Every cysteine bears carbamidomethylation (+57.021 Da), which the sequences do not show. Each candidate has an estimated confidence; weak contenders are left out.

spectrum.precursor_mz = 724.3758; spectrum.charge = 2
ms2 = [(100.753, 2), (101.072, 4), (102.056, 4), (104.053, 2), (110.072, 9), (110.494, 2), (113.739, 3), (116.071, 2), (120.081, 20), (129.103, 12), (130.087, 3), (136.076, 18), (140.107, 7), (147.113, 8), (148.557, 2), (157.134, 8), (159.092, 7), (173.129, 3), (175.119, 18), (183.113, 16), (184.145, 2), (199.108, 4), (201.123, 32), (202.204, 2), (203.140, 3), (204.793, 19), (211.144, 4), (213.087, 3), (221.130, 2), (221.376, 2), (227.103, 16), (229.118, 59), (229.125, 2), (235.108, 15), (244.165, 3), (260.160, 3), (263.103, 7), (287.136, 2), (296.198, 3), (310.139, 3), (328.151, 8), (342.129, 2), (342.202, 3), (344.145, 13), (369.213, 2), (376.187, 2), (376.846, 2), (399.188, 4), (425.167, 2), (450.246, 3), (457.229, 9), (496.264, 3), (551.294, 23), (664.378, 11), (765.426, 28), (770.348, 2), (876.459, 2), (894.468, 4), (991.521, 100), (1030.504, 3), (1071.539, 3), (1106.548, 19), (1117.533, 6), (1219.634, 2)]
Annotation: y_1 +R 175.119 | y_3 +FQ 450.246 | y_4 +T 551.294 | y_5 +I 664.378 | y_6 +T 765.426 | y_7 +E 894.468 | y_8 +P 991.521 | y_8++ 496.264 | y_9 +D 1106.548 | y_10 +I 1219.634 | b_2 +LD 229.118 | b_3 +I 342.202 | b_4 +D 457.229 | y_7-H2O 876.459 | a_2 201.123 | int(PE-CO) 199.108 | int(DP) 213.087 | int(PE) 227.103 | int(PET-H2O) 310.139 | int(PET) 328.151 | int(DPE) 342.129 | int(DID) 344.145 | imm Q 101.072 | imm E 102.056 | imm F 120.081
Rank 1: LDIDPETITFQR (prob. 0.99)
Chemical formula: C64H102N16O22 | Calculated monoisotopic mass: 1446.7355 Da | Explained intensity: 66% | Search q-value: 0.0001 | Observed mass: 1446.737 Da | Order not fixed by the main ion series: L1-D2, F10-Q11

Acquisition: Proteolysis was carried out with trypsin. The instrument in this experiment was Q Exactive.